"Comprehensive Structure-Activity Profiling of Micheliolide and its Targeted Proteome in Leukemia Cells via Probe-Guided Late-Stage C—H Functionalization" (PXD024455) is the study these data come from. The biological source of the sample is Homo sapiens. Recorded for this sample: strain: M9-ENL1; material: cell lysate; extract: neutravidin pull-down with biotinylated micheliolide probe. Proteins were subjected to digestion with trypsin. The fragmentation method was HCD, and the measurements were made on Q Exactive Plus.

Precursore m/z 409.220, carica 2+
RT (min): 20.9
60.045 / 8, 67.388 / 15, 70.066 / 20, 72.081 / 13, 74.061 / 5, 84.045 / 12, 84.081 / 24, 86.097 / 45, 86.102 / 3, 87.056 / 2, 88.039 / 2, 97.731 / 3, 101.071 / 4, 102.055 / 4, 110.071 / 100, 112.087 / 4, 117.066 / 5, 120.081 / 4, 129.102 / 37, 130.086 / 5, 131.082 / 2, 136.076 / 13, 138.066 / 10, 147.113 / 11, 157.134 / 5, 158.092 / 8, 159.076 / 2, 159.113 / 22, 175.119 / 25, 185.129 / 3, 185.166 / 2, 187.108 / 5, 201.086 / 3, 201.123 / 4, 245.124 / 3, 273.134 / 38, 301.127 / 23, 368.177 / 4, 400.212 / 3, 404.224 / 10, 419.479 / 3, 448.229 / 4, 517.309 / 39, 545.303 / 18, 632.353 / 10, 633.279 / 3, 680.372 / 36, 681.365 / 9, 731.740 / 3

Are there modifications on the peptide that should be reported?
No, none.

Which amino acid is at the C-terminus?
Arginine [R].

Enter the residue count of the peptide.
Length: 7 residues.

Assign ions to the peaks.
ion	m/z
y1 +R	175.12
y4 +AAS	404.22
y5 +L	517.31
y6 +Y	680.37
b2 +HY	301.13
y1-NH3	158.09
y2-NH3	245.12
a2	273.13
precursor-H2O^2+	400.21
int AS-CO	131.08
int LA-CO	157.13
int AS	159.08
int LA	185.13
imm S	60.05
imm L/I	86.10
imm H	110.07
imm R-NH3	112.09
imm Y	136.08

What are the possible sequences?
  HYLAASR, probability 0.95

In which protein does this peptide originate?
Arf-GAP with coiled-coil, ANK repeat and PH domain-containing protein 1 (ACAP1, Q15027), residues 51 to 57.